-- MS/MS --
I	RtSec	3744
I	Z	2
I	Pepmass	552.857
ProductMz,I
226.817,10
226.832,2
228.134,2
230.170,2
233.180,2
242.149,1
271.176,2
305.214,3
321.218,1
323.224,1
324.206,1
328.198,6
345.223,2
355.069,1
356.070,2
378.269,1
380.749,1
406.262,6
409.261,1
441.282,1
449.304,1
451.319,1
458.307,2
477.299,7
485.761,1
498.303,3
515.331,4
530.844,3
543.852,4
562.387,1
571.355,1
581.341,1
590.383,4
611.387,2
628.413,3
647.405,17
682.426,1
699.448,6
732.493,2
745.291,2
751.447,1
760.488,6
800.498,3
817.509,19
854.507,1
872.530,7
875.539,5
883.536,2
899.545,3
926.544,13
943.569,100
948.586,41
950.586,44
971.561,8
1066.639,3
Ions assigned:
* 345.223 = y3 +GIR
* 458.307 = y4 +L
* 515.331 = y5 +G
* 628.413 = y6 +L
* 699.448 = y7 +A
* 406.262 = b1 +(tmtpro)-T
* 477.299 = b2 +A
* 590.383 = b3 +L
* 647.405 = b4 +G
* 760.488 = b5 +L
* 817.509 = b6 +G
* 271.176 = y2-NH3
* 328.198 = y3-NH3
* 441.282 = y4-NH3
* 498.303 = y5-NH3
* 611.387 = y6-NH3
* 682.426 = y7-NH3
* 378.269 = a1
* 449.304 = a2
* 562.387 = a3
* 732.493 = a5
* 543.852 = parent-H2O++
* 228.134 = internal GLG
* 242.149 = internal ALG
* 305.214 = cleaved tag
Sequence: (tmtpro)-TALGLGIR
Certainty: 99%
Molecular formula: C43[13C]7H90N12[15N]2O13 | Theoretical neutral mass: 1103.6987 Da | Share of listed intensity explained: 29% | Bond coverage: 6 of 7 | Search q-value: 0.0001 | Protein match: Acriflavin resistance protein (acrD, Q6MP63) | Position in protein: 285-292 | Organism: Bdellovibrio bacteriovorus | Precursor neutral mass: 1103.699 Da

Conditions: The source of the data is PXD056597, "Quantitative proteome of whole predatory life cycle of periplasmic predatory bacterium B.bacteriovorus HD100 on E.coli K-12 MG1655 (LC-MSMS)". This sample is of Bdellovibrio bacteriovorus HD100 origin. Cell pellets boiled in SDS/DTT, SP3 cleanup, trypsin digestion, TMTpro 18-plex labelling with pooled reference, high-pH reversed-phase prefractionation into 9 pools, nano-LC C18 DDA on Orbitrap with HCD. Experimental condition: strain: HD100 and K-12 MG1655; material: cell pellet; genotype: wild type; medium: Ca/HEPES buffer. The peptides result from digestion with trypsin. MS/MS acquired on Orbitrap Fusion Lumos.